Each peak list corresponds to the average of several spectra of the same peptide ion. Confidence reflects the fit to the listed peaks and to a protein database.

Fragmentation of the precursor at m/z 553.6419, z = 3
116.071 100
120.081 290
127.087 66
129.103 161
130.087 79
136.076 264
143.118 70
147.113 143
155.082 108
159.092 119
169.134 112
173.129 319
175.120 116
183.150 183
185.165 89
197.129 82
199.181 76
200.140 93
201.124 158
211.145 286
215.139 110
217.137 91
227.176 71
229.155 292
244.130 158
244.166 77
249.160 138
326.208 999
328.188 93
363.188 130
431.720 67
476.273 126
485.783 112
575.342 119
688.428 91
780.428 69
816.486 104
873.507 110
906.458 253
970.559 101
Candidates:
* IYQGLNPGGALVLSEK (near certain)
Modifications: none | Calculated monoisotopic mass: 1657.9039 Da | Matched intensity: 25% | Bonds covered: 7 of 15
Fragment assignments: 129.103 (y1-H2O) | 130.087 (y1-NH3) | 136.076 (imm. Y) | 147.113 (y1) | 249.160 (a2) | 363.188 (y3) | 476.273 (y4) | 485.783 (y10 2+) | 688.428 (y6) | 816.486 (y8) | 873.507 (y9) | 970.559 (y10)

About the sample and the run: organism=Escherichia coli. Fragmentation was done with HCD.